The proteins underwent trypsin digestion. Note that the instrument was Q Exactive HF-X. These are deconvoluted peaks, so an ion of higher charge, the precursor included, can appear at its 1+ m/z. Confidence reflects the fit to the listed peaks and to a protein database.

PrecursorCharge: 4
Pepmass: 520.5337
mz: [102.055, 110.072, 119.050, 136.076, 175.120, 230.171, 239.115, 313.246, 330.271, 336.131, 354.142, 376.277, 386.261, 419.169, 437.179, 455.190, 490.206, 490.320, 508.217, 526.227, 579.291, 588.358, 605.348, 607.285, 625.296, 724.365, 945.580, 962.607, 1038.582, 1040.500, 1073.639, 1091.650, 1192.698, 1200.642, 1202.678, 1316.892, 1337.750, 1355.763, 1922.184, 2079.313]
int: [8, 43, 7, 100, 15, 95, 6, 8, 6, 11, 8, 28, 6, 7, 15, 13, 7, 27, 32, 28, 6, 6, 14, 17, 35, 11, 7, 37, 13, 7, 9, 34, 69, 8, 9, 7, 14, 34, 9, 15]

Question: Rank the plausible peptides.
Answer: ESHTAVVYTEK(tmt)DNK(tmt)
Certainty: almost certain, 99%

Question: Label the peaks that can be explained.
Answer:
ion	m/z
y1	376.277
y2	490.320
y3	605.348
y4	962.607
y5	1091.650
y6	1192.698
y7	1355.763
b3	354.142
b4	455.190
b5	526.227
b6	625.296
b7	724.365
y4-NH3	945.580
y5-H2O	1073.639
y7-H2O	1337.750
b3-H2O	336.131
b4-H2O	437.179
b5-H2O	508.217
b6-H2O	607.285
a1	102.055
HT internal	239.115
TEK(tmt) internal	588.358
imm(H)	110.072
imm(Y)	136.076
intact tag	230.171

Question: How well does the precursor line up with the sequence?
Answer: The theoretical m/z is 520.5335, which gives an error of +0.3 ppm.

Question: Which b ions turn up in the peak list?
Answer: b3, b4, b5, b6 and b7.

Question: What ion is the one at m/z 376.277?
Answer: m/z 376.277 corresponds to y1, i.e. the last residue (K), charge 1+.

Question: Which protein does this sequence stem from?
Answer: Host cell factor 1 (HCFC1, P51610), residues 201 to 214.